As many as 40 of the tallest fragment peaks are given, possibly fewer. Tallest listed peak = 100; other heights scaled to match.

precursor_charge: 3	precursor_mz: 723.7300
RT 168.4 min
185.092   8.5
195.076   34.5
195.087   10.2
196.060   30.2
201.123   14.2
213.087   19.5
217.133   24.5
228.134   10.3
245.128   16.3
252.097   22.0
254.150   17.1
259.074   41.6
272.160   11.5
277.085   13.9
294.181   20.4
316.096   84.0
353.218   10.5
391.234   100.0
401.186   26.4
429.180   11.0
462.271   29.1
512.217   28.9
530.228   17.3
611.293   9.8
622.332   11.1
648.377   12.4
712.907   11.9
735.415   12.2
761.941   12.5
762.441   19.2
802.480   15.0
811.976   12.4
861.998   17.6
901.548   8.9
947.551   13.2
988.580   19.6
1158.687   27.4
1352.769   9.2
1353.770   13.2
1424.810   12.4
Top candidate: EM[+15.9949]GLTVVAGHGLSVLNIAPFK
Confidence: 99%
Chemical formula: C98H161N25O28S; Calculated mass: 2168.1664 Da; Mass error: +0.8 ppm; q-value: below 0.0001; Source protein: Pyridoxine 5'-phosphate synthase (pdxJ, Q8KFJ5); Residues: 181-201; Organism: Chlorobaculum tepidum
Fragment ions:
ion	m/z
y2	294.181
y3	391.234
y4	462.271
y7	802.480
y8	901.548
y9	988.580
y11	1158.687
y12^2	648.377
y13	1352.769
y15^2	761.941
y17^2	861.998
b2	277.085
b2-64	213.087
b2-18	259.074
b3-18	316.096
b4-18	429.180
b5-18	530.228
int. GH	195.087
int. TV	201.123
int. PF-28	217.133
int. LN	228.134
int. PF	245.128
int. GLT-18	254.150
int. GLT	272.160
y15^2 isotope	762.441
y13 isotope	1353.770

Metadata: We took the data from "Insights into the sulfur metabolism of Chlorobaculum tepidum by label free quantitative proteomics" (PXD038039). Sample species: Chlorobaculum tepidum TLS. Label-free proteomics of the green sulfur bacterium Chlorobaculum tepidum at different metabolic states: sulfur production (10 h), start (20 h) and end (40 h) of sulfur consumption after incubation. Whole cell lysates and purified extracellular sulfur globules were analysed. Proteins were subjected to digestion with trypsin. Method used for fragmentation: HCD.